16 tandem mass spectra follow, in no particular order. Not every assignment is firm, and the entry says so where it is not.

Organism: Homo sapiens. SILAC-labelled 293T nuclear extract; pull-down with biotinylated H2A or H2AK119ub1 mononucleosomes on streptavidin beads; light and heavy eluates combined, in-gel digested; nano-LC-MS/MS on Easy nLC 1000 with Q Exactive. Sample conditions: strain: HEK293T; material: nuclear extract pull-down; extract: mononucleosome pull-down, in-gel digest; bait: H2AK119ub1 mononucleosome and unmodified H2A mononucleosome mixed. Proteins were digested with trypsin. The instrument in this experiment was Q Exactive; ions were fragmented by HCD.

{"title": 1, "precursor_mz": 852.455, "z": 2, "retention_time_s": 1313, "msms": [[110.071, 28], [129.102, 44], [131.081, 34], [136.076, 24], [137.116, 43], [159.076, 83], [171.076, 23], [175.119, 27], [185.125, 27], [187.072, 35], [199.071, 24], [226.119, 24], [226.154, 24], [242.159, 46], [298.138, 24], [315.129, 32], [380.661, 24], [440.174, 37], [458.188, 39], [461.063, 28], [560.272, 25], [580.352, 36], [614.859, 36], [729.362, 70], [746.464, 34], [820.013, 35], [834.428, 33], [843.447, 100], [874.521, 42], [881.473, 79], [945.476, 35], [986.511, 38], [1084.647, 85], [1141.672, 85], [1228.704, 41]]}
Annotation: 242.159 -> y2; 580.352 -> y5; 746.464 -> y6; 874.521 -> y7; 1084.647 -> y9; 1141.672 -> y10; 1228.704 -> y11; 614.859 -> y11²⁺; 137.116 -> y1-H2O; 199.071 -> b2-H2O; 458.188 -> b5-H2O; 843.447 -> prec-H2O²⁺
Peptide candidates: {"ESTGTSGPLQR[+10.0083]PQLSK[+8.0142]": "probable"}
Explained intensity: 42%; Source protein: Non-homologous end-joining factor 1 (NHEJ1, Q9H9Q4); Location: 273-288; Observed mass: 1702.895 Da

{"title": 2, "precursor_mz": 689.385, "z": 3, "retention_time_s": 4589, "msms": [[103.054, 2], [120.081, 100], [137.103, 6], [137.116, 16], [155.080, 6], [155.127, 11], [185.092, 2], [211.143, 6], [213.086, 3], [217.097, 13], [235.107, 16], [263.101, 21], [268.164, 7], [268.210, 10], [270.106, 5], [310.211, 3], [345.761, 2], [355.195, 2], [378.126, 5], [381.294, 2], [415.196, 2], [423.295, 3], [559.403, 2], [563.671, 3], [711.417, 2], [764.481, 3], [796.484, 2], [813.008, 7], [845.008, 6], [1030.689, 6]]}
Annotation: 155.127 -> y1; 268.210 -> y2; 381.294 -> y3; 1030.689 -> y9; 796.484 -> y14²⁺; 845.008 -> y15²⁺; 563.671 -> y15³⁺; 263.101 -> b2; 378.126 -> b3; 137.116 -> y1-H2O; 764.481 -> y14-CH4SO²⁺; 813.008 -> y15-CH4SO²⁺; 235.107 -> a2; 155.080 -> internal PG; 185.092 -> internal DP-CO; 211.143 -> internal PL; 213.086 -> internal DP; 268.164 -> internal PGL; 270.106 -> internal DPG; 310.211 -> internal PLV; 423.295 -> internal PLVL; 120.081 -> imm(F)
Peptide candidates: {"FDDPGLMLM[+15.9949]GFK[+8.0142]PLVLLK[+8.0142]": "uncertain", "FDDPGLM[+15.9949]LMGFK[+8.0142]PLVLLK[+8.0142]": "uncertain"}
Localization is not certain.
Source protein: X-ray repair cross-complementing protein 6 (XRCC6, P12956); Location: 340-357; Observed mass: 2065.133 Da

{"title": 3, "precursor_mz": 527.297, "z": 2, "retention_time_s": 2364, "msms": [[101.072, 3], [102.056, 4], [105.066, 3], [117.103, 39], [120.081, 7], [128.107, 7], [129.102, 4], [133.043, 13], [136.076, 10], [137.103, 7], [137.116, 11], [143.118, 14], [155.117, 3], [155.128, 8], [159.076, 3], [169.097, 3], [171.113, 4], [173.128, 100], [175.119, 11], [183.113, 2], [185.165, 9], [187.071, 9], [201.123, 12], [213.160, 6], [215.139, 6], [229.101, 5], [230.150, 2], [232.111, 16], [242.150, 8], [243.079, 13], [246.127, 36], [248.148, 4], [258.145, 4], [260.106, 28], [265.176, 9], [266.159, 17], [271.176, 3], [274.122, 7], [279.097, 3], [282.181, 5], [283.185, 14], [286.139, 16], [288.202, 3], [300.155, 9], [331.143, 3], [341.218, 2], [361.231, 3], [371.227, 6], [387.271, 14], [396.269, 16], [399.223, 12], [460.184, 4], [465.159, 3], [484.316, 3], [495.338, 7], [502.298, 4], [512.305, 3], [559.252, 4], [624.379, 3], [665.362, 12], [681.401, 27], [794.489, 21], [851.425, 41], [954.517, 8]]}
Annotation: 155.128 -> y1; 283.185 -> y2; 396.269 -> y3; 495.338 -> y4; 624.379 -> y5; 681.401 -> y6; 794.489 -> y7; 954.517 -> y8; 260.106 -> b2; 559.252 -> b5; 137.116 -> y1-H2O; 265.176 -> y2-H2O; 266.159 -> y2-NH3; 232.111 -> a2; 286.139 -> internal GEV; 300.155 -> internal LGE; 331.143 -> internal C[+57.0215]LG; 341.218 -> internal VLQ; 399.223 -> internal LGEV; 460.184 -> internal C[+57.0215]LGE; 101.072 -> imm(Q); 102.056 -> imm(E); 133.043 -> imm(C(cam))
Peptide candidates: {"VC[+57.0215]LGEVLQK[+8.0142]": "secure"}
Explained intensity: 37%; Source protein: DNA-directed RNA polymerase I subunit RPA1 (POLR1A, O95602); Location: 1288-1296; Observed mass: 1052.579 Da

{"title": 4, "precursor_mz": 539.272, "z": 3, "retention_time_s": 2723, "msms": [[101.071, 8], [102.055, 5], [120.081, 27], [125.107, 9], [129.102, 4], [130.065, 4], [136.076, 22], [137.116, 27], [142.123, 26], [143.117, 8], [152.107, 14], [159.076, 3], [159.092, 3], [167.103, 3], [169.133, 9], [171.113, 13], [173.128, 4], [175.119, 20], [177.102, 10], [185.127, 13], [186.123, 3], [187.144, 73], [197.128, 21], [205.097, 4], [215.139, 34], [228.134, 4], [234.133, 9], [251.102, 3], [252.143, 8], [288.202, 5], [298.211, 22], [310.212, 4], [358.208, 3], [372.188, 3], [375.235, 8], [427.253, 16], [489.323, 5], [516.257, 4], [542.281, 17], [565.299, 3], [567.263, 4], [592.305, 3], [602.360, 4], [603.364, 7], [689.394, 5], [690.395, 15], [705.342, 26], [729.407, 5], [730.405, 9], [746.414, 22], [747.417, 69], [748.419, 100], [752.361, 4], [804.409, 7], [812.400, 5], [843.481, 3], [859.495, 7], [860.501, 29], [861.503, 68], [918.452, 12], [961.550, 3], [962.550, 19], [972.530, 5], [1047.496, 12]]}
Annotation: 185.127 -> y1; 298.211 -> y2; 427.253 -> y3; 542.281 -> y4; 705.342 -> y5; 804.409 -> y6; 918.452 -> y7; 1047.496 -> y8; 592.305 -> y9²⁺; 171.113 -> b2; 812.400 -> b7; 143.117 -> a2; 102.055 -> imm(E); 120.081 -> imm(F); 136.076 -> imm(Y)
Peptide candidates: {"LGFDK[+8.0142]ENVYDELR[+10.0083]": "secure"}
Explained intensity: 23%; Source protein: SWI/SNF-related matrix-associated actin-dependent regulator of chromatin subfamily A member 5 (SMARCA5, O60264); Location: 962-974; Observed mass: 1614.794 Da

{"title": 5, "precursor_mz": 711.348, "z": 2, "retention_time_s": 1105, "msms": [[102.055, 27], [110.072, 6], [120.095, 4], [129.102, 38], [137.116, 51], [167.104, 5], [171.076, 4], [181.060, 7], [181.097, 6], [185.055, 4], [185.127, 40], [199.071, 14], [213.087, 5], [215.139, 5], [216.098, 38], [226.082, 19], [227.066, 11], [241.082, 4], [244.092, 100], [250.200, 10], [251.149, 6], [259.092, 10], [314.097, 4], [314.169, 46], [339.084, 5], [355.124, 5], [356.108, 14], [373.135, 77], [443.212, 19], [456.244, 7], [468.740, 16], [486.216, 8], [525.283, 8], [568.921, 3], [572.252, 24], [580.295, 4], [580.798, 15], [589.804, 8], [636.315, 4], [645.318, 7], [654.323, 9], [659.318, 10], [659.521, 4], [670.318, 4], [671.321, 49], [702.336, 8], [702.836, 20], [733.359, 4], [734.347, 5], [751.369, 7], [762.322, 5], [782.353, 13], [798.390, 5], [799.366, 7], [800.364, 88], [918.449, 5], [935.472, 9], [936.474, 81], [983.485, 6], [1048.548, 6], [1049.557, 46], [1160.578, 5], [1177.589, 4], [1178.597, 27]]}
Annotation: 185.127 -> y1; 314.169 -> y2; 443.212 -> y3; 572.252 -> y4; 671.321 -> y5; 800.364 -> y6; 936.474 -> y7; 468.740 -> y7²⁺; 1049.557 -> y8; 525.283 -> y8²⁺; 1178.597 -> y9; 589.804 -> y9²⁺; 654.323 -> y10²⁺; 244.092 -> b2; 373.135 -> b3; 486.216 -> b4; 751.369 -> b6; 782.353 -> y6-H2O; 580.798 -> y9-H2O²⁺; 645.318 -> y10-H2O²⁺; 226.082 -> b2-H2O; 227.066 -> b2-NH3; 355.124 -> b3-H2O; 356.108 -> b3-NH3; 733.359 -> b6-H2O; 734.347 -> b6-NH3; 216.098 -> a2; 702.336 -> prec-H2O²⁺; 702.836 -> prec-NH3²⁺; 241.082 -> internal EE-H2O; 250.200 -> internal LK[+8.0142]; 259.092 -> internal EE; 102.055 -> imm(E)
Peptide candidates: {"NEELK[+8.0142]EVEEER[+10.0083]": "secure"}
Explained intensity: 78%; Source protein: DNA repair protein RAD50 (RAD50, Q92878); Location: 1028-1038; Observed mass: 1420.681 Da

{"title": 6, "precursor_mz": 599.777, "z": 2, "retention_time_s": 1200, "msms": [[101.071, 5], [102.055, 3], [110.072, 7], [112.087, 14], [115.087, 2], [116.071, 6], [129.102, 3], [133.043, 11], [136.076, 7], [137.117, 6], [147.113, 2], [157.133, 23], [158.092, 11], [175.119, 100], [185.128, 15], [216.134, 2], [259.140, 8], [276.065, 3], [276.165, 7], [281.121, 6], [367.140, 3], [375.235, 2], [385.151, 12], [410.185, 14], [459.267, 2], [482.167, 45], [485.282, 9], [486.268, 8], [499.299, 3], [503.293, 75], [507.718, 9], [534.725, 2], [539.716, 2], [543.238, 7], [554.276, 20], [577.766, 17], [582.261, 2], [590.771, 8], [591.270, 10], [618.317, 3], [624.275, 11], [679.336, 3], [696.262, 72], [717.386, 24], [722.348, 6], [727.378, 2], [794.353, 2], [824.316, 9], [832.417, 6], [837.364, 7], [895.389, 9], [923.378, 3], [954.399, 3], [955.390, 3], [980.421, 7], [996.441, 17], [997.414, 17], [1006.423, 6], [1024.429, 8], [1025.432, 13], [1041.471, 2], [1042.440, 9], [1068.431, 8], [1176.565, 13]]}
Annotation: 175.119 -> y1; 276.165 -> y2; 375.235 -> y3; 503.293 -> y4; 618.317 -> y5; 717.386 -> y6; 507.718 -> y8²⁺; 543.238 -> y9²⁺; 185.128 -> b2; 482.167 -> b4; 696.262 -> b6; 824.316 -> b7; 923.378 -> b8; 1024.429 -> b9; 158.092 -> y1-NH3; 259.140 -> y2-NH3; 485.282 -> y4-H2O; 486.268 -> y4-NH3; 837.364 -> y7-NH3; 997.414 -> y8-NH3; 1068.431 -> y9-NH3; 534.725 -> y9-NH3²⁺; 1006.423 -> b9-H2O; 157.133 -> a2; 895.389 -> a8; 996.441 -> a9; 590.771 -> prec-H2O²⁺; 591.270 -> prec-NH3²⁺; 101.071 -> imm(Q); 112.087 -> imm(R-NH3); 133.043 -> imm(C(cam))
Peptide candidates: {"LAC[+57.0215]DVDQVTR plus a sodium ion in place of a proton (+21.982 Da), site not determined": "probable"}
Source protein: DNA-dependent protein kinase catalytic subunit (PRKDC, P78527); Location: 972-981; Observed mass: 1197.539 Da

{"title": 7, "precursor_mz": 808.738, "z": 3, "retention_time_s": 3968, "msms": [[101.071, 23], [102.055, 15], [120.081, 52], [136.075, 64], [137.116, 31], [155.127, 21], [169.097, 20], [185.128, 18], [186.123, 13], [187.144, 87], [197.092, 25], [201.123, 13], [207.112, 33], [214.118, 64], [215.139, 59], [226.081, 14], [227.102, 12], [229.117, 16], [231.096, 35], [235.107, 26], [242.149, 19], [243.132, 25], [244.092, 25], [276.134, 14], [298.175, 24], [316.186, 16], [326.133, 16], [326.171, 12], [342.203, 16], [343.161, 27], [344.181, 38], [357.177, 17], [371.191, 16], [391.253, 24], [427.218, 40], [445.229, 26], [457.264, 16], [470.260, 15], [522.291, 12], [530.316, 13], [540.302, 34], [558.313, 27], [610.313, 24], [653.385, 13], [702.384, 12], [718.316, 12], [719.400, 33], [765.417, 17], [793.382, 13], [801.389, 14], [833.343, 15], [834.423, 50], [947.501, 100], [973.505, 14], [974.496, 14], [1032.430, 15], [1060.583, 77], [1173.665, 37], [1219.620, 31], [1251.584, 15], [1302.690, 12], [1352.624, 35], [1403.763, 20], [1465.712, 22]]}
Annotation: 155.127 -> y1; 1251.584 -> y10; 1352.624 -> y11; 1465.712 -> y12; 214.118 -> b2; 343.161 -> b3; 137.116 -> y1-H2O; 187.144 -> y3-NH3²⁺; 197.092 -> b2-NH3; 326.133 -> b3-NH3; 186.123 -> a2; 242.149 -> internal GAL; 276.134 -> internal FGA; 342.203 -> internal LEV; 371.191 -> internal GALE; 102.055 -> imm(E); 120.081 -> imm(F)
Peptide candidates: {"VNEFGALEVITDENEMENVK[+8.0142]K[+8.0142]": "probable"}
Explained intensity: 29%; Source protein: Lethal(3)malignant brain tumor-like protein 3 (L3MBTL3, Q96JM7); Location: 37-57; Observed mass: 2423.192 Da

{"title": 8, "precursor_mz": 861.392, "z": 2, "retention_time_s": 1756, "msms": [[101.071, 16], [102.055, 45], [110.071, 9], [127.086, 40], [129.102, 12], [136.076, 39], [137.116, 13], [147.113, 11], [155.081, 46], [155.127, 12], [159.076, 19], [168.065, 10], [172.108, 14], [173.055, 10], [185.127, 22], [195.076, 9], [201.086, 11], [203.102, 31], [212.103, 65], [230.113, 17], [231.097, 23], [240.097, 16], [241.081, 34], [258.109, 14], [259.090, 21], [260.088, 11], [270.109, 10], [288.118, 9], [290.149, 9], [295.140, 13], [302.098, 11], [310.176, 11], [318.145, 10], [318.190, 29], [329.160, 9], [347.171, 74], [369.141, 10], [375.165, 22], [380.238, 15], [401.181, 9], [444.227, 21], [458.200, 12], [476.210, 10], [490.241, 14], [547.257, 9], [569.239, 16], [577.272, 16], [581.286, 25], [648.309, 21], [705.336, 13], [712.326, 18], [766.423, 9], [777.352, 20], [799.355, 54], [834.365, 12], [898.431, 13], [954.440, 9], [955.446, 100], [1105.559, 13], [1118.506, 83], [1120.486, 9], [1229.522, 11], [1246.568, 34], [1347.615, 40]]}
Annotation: 185.127 -> y1; 444.227 -> y3; 581.286 -> y4; 712.326 -> y5; 799.355 -> y6; 898.431 -> y7; 955.446 -> y8; 1118.506 -> y9; 1246.568 -> y10; 1347.615 -> y11; 155.081 -> b2; 212.103 -> b3; 375.165 -> b4; 476.210 -> b5; 458.200 -> b5-H2O; 127.086 -> a2; 347.171 -> a4; 230.113 -> internal TQ; 318.145 -> internal PGY; 101.071 -> imm(Q); 110.071 -> imm(H); 136.076 -> imm(Y)
Peptide candidates: {"GPGYTQYGVSMHC[+57.0215]VR[+10.0083]": "secure"}
Explained intensity: 55%; Source protein: DNA-directed RNA polymerase I subunit RPA2 (POLR1B, Q9H9Y6); Location: 202-216; Observed mass: 1720.769 Da

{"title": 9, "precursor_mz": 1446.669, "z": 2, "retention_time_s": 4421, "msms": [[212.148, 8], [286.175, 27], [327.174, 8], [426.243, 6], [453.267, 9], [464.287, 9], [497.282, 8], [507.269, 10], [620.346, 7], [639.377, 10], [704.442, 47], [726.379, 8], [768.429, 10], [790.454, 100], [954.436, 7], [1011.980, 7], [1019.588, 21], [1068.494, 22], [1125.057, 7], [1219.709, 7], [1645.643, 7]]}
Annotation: 212.148 -> y2; 327.174 -> y3; 426.243 -> y4; 497.282 -> y5; 790.454 -> y8; 464.287 -> internal PPVAV
Peptide candidates: {"EENDLGLFGYWQTEEYQPPVAVDGK[+8.0142]": "uncertain"}
Observed mass: 2891.323 Da

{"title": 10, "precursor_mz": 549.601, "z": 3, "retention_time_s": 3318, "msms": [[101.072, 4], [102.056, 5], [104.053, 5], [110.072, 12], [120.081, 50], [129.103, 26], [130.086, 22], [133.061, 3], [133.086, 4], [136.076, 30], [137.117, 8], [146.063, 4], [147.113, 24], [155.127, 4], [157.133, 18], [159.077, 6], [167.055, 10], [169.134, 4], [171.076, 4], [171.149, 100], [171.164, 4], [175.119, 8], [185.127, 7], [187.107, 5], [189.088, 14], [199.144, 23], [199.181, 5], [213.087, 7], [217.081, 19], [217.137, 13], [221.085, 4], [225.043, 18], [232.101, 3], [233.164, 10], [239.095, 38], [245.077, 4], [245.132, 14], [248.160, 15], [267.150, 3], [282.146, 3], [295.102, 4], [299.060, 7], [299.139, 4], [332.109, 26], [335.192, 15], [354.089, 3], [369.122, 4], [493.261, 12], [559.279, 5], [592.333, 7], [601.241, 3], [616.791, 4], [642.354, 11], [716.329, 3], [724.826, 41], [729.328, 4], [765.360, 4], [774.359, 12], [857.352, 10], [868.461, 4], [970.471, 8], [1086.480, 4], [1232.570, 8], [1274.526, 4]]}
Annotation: 147.113 -> y1; 248.160 -> y2; 335.192 -> y3; 493.261 -> y5; 592.333 -> y6; 970.471 -> y9; 559.279 -> y10²⁺; 1232.570 -> y11; 616.791 -> y11²⁺; 724.826 -> y13²⁺; 774.359 -> y14²⁺; 199.144 -> b2; 129.103 -> y1-H2O; 130.086 -> y1-NH3; 765.360 -> y14-H2O²⁺; 171.149 -> a2; 159.077 -> internal SA; 171.076 -> internal ST-H2O; 187.107 -> internal VS; 189.088 -> internal ST; 217.081 -> internal SE; 245.077 -> internal ED; 332.109 -> internal SED; 101.072 -> imm(Q); 102.056 -> imm(E); 120.081 -> imm(F)
Peptide candidates: {"VVSEDFLQDVSASTK with a sodium ion in place of a proton (+21.982 Da) (unlocalised)": "probable"}
Source protein: Poly [ADP-ribose] polymerase 1 (PARP1, P09874); Location: 453-467; Observed mass: 1645.781 Da

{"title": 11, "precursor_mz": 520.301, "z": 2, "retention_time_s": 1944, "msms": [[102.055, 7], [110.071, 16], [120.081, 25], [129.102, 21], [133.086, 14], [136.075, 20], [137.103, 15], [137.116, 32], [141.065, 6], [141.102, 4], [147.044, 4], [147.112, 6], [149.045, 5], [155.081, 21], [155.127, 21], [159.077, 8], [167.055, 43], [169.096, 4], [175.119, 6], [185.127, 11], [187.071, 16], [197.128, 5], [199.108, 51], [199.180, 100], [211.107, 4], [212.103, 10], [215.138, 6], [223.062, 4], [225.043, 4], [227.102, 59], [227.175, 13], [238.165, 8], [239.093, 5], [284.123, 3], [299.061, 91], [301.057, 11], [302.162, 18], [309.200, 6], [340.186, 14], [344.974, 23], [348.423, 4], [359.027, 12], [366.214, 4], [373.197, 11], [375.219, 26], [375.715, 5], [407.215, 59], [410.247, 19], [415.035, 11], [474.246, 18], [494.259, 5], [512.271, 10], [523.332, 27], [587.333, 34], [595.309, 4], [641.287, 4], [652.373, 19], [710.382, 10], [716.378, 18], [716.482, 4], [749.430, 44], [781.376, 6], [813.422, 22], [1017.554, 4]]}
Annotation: 155.127 -> y1; 302.162 -> y2; 373.197 -> y3; 474.246 -> y4; 587.333 -> y5; 716.378 -> y6; 813.422 -> y7; 407.215 -> y7²⁺; 227.175 -> b2; 137.116 -> y1-H2O; 238.165 -> y2-CH4SO; 309.200 -> y3-CH4SO; 410.247 -> y4-CH4SO; 523.332 -> y5-CH4SO; 652.373 -> y6-CH4SO; 749.430 -> y7-CH4SO; 375.219 -> y7-CH4SO²⁺; 199.180 -> a2; 340.186 -> internal IPE; 512.271 -> internal PEITA; 102.055 -> imm(E)
Peptide candidates: {"IIPEITAM[+15.9949]K[+8.0142]": "secure"}
Explained intensity: 47%; Source protein: DNA topoisomerase 2-beta (TOP2B, Q02880); Location: 1242-1250; Observed mass: 1038.587 Da

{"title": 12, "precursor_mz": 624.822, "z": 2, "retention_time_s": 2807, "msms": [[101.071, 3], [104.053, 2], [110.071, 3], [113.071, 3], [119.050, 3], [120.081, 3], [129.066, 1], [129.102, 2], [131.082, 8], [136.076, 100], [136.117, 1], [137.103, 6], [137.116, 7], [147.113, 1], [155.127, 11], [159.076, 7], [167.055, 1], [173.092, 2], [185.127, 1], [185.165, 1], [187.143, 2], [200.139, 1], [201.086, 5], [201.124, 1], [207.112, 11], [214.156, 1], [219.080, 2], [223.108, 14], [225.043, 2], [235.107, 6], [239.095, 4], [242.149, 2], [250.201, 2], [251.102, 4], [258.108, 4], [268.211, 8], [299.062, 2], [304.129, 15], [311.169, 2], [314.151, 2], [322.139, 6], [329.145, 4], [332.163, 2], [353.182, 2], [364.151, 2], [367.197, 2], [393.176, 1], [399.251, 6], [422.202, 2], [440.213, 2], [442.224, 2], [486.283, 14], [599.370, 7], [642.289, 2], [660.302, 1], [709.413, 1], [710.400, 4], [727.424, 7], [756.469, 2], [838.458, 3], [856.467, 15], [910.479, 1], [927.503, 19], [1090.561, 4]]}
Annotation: 155.127 -> y1; 268.211 -> y2; 399.251 -> y3; 486.283 -> y4; 599.370 -> y5; 727.424 -> y6; 856.467 -> y7; 927.503 -> y8; 1090.561 -> y9; 159.076 -> b2; 322.139 -> b3; 393.176 -> b4; 137.116 -> y1-H2O; 250.201 -> y2-H2O; 709.413 -> y6-H2O; 710.400 -> y6-NH3; 838.458 -> y7-H2O; 910.479 -> y8-NH3; 304.129 -> b3-H2O; 131.082 -> a2; 173.092 -> internal AE-CO; 201.086 -> internal AE; 201.124 -> internal LS; 207.112 -> internal YA-CO; 214.156 -> internal QL-CO; 219.080 -> internal SM; 223.108 -> internal SY-CO; 235.107 -> internal YA; 242.149 -> internal QL; 251.102 -> internal SY; 258.108 -> internal EQ; 314.151 -> internal LSM-H2O; 329.145 -> internal AEQ; 332.163 -> internal LSM; 364.151 -> internal YAE; 101.071 -> imm(Q); 104.053 -> imm(M); 136.076 -> imm(Y)
Peptide candidates: {"ASYAEQLSMLK[+8.0142]": "secure"}
Explained intensity: 85%; Source protein: Nuclear mitotic apparatus protein 1 (NUMA1, Q14980); Location: 1431-1441; Observed mass: 1247.629 Da

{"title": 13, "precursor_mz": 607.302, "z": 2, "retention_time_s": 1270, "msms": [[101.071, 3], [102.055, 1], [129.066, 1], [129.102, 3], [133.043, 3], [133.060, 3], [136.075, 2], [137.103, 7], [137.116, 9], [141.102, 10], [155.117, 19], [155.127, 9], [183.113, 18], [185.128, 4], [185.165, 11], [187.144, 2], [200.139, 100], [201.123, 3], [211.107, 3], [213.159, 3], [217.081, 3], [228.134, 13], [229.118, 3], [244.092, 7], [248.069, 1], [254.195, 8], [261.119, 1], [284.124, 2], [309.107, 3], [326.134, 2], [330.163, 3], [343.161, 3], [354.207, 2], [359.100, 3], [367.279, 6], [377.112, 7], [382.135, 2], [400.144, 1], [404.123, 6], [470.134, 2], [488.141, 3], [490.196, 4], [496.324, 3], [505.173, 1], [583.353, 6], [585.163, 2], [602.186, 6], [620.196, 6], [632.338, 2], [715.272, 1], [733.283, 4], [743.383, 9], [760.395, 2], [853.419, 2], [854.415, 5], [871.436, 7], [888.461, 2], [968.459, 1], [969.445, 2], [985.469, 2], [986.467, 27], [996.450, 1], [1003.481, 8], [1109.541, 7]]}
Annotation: 155.127 -> y1; 254.195 -> y2; 367.279 -> y3; 496.324 -> y4; 583.353 -> y5; 743.383 -> y6; 871.436 -> y7; 986.467 -> y8; 228.134 -> b2; 343.161 -> b3; 137.116 -> y1-H2O; 854.415 -> y7-NH3; 968.459 -> y8-H2O; 969.445 -> y8-NH3; 211.107 -> b2-NH3; 326.134 -> b3-NH3; 200.139 -> a2; 185.165 -> internal IV-CO; 201.123 -> internal ID-CO; 213.159 -> internal IV; 217.081 -> internal SE; 229.118 -> internal ID; 244.092 -> internal DQ; 248.069 -> internal C[+57.0215]S; 330.163 -> internal SEI; 359.100 -> internal C[+57.0215]SE-H2O; 377.112 -> internal C[+57.0215]SE; 404.123 -> internal DQC[+57.0215]; 490.196 -> internal C[+57.0215]SEI; 505.173 -> internal QC[+57.0215]SE; 101.071 -> imm(Q); 102.055 -> imm(E); 133.043 -> imm(C(cam))
Peptide candidates: {"NIDQC[+57.0215]SEIVK[+8.0142]": "secure"}
Explained intensity: 67%; Source protein: DNA repair protein RAD50 (RAD50, Q92878); Location: 1292-1301; Observed mass: 1212.589 Da

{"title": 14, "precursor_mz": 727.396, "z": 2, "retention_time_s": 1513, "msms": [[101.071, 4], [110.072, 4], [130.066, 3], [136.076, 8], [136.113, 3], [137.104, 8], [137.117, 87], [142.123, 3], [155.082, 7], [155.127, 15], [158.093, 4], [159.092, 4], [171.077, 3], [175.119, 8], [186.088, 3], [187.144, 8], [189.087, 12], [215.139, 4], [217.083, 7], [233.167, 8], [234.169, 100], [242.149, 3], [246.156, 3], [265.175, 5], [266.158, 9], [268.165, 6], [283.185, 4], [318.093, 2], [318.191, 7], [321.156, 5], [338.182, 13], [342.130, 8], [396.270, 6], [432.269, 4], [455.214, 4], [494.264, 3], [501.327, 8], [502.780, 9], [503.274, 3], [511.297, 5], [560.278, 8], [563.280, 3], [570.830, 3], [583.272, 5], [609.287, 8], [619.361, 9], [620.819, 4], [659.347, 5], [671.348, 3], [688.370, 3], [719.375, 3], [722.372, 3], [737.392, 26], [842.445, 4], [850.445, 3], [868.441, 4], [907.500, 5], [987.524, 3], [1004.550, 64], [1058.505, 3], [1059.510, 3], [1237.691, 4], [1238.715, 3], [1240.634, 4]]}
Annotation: 155.127 -> y1; 283.185 -> y2; 396.270 -> y3; 511.297 -> y4; 737.392 -> y6; 907.500 -> y8; 1004.550 -> y9; 502.780 -> y9²⁺; 570.830 -> y10²⁺; 619.361 -> y11²⁺; 217.083 -> b2; 137.117 -> y1-H2O; 265.175 -> y2-H2O; 266.158 -> y2-NH3; 494.264 -> y4-NH3; 719.375 -> y6-H2O; 987.524 -> y9-NH3; 189.087 -> a2; 268.165 -> internal PGL; 342.130 -> internal PED; 455.214 -> internal LPED; 501.327 -> internal PK[+8.0142]PGL; 583.272 -> internal PEDLQ; 609.287 -> internal PGLPED; 101.071 -> imm(Q)
Peptide candidates: {"SEPK[+8.0142]PGLPEDLQK[+8.0142]": "secure"}
Explained intensity: 53%; Source protein: Protein CMSS1 (CMSS1, Q9BQ75); Location: 85-97; Observed mass: 1452.777 Da

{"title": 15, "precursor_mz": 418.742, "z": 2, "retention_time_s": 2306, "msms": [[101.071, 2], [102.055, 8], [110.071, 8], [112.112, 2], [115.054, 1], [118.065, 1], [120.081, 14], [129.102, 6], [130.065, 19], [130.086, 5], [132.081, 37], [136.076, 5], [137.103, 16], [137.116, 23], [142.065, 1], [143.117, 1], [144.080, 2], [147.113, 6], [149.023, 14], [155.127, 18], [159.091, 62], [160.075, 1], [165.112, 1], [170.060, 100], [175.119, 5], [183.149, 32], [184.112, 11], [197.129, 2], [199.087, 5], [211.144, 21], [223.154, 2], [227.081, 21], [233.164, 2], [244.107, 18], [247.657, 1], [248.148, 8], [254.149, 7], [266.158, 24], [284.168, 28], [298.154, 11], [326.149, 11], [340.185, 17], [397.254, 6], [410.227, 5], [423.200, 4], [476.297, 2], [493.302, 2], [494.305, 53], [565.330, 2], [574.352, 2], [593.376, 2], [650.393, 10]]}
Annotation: 155.127 -> y1; 284.168 -> y2; 397.254 -> y3; 494.305 -> y4; 247.657 -> y4²⁺; 593.376 -> y5; 650.393 -> y6; 244.107 -> b2; 137.116 -> y1-H2O; 266.158 -> y2-H2O; 476.297 -> y4-H2O; 410.227 -> prec-NH3²⁺; 254.149 -> internal GVP; 340.185 -> internal PIE; 102.055 -> imm(E); 159.091 -> imm(W)
Peptide candidates: {"WGVPIEK[+8.0142]": "secure"}
Explained intensity: 43%; Source protein: DNA topoisomerase 1 (TOP1, P11387); Location: 736-742; Observed mass: 835.469 Da

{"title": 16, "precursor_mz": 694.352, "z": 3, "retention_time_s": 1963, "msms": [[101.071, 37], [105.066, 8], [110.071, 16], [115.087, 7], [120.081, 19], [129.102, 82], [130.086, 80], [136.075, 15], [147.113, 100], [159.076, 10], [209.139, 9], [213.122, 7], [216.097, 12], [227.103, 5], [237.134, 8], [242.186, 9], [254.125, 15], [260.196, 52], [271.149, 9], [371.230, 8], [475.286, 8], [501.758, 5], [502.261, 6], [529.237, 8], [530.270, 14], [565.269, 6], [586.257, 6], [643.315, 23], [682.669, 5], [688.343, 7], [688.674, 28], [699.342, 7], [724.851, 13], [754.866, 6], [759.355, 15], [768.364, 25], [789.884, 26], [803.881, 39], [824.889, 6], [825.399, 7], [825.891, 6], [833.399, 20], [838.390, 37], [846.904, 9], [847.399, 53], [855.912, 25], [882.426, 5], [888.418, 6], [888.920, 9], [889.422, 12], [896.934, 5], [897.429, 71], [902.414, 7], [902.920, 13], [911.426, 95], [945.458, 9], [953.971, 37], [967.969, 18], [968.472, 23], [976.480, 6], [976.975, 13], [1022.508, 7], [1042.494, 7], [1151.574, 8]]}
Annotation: 147.113 -> y1; 260.196 -> y2; 475.286 -> y4; 1022.508 -> y9; 271.149 -> b2; 586.257 -> b4; 699.342 -> b5; 530.270 -> b8²⁺; 643.315 -> b10²⁺; 724.851 -> b11²⁺; 768.364 -> b12²⁺; 803.881 -> b13²⁺; 847.399 -> b14²⁺; 911.426 -> b15²⁺; 967.969 -> b16²⁺; 129.102 -> y1-H2O; 130.086 -> y1-NH3; 242.186 -> y2-H2O; 371.230 -> y3-NH3; 897.429 -> y15-NH3²⁺; 254.125 -> b2-NH3; 1042.494 -> b8-NH3; 759.355 -> b12-H2O²⁺; 838.390 -> b14-H2O²⁺; 902.414 -> b15-H2O²⁺; 902.920 -> b15-NH3²⁺; 688.343 -> prec-H2O³⁺; 688.674 -> prec-NH3³⁺; 159.076 -> internal SA; 216.097 -> internal SQ; 227.103 -> internal PE; 101.071 -> imm(Q); 120.081 -> imm(F); 136.075 -> imm(Y); 968.472 -> b16²⁺+i
Peptide candidates: {"NRE[+57.0215]ELGFRPEYSASQLK": "outside chance", "NREE[+57.0215]LGFRPEYSASQLK": "outside chance"}
Localization is not certain.
Observed mass: 2080.034 Da